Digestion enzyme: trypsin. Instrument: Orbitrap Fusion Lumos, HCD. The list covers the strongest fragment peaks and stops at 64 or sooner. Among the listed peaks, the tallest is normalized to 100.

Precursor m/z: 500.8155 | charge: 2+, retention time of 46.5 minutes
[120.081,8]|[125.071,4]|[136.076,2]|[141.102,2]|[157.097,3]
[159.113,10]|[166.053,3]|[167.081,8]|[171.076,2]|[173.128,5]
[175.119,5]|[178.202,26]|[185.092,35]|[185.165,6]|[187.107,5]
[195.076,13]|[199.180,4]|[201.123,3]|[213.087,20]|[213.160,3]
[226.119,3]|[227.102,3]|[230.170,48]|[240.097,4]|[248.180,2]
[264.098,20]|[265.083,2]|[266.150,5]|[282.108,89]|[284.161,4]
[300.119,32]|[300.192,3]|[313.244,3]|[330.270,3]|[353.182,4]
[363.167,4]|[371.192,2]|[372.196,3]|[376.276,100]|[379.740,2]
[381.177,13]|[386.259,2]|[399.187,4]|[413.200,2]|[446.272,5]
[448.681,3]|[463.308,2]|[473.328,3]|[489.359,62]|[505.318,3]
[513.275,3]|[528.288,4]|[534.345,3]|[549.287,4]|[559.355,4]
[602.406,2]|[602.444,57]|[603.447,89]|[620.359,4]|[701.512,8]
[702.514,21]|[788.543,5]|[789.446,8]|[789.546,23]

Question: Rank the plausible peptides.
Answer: DPSVLIK[TMT6plex]
Probability: 0.98
Not ruled out: none close

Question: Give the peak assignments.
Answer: [(376.276, "y_1"), (489.359, "y_2"), (602.444, "y_3"), (701.512, "y_4"), (788.543, "y_5"), (213.087, "b_2"), (300.119, "b_3"), (399.187, "b_4"), (386.259, "y_5-NH3^2"), (195.076, "b_2-H2O"), (282.108, "b_3-H2O"), (381.177, "b_4-H2O"), (185.092, "a_2"), (371.192, "a_4"), (159.113, "int(SV-CO)"), (185.165, "int(VL-CO)"), (187.107, "int(SV)"), (213.160, "int(VL)"), (266.150, "int(PSV-H2O)"), (284.161, "int(PSV)"), (300.192, "int(SVL)"), (230.170, "cleaved tag")]

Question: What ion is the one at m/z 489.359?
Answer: For m/z 489.359, the assignment is y_2: the last 2 residues (IK), charge 1+.

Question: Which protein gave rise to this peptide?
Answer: Cell division cycle and apoptosis regulator protein 1 (Ccar1, Q8CH18), residues 513 to 519.

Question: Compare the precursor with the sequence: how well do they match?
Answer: Against the calculated m/z of 500.8156, the error is -0.3 ppm.